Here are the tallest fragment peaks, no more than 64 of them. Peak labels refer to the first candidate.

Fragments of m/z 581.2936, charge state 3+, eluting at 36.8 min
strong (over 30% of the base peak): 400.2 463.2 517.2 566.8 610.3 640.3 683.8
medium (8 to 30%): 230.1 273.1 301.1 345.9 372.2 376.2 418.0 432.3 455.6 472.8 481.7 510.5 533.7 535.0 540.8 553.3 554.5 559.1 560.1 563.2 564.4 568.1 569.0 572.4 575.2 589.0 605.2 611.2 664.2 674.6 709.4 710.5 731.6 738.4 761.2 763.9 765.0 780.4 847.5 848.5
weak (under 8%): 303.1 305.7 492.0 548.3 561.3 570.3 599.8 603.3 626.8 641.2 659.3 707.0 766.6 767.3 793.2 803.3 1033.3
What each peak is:
mz,ion
376.2,y1
463.2,y2
610.3,y3
305.7,y3++
709.4,y4
780.4,y5
738.4,y12++
803.3,y13++
432.3,b8++
481.7,b9++
1033.3,b10
517.2,b10++
566.8,b11++
640.3,b12++
683.8,b13++
472.8,b9-H2O++
611.2,y3 M+1
Possible sequences:
1) HETHGGEDVAVFSK[TMT6plex], confident, 99%
Modifications: a TMT 6/10/11-plex tag on K14; Error: -2.5 ppm; Share of listed intensity explained: 44%; Bonds covered: 8 of 13; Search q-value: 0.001; Protein match: Alkaline phosphatase, tissue-nonspecific isozyme (ALPL, P05186); Species: Homo sapiens; Observed mass: 1740.859 Da; Residues whose order the peaks leave open: T3-D8

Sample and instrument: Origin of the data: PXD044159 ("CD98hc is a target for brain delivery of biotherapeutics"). Sample source (organism): Homo sapiens. Peptides were produced with trypsin as the protease. Fragmentation was carried out by CID, with Orbitrap Fusion as the instrument. The fragment scans are low resolution (about ±0.5 m/z).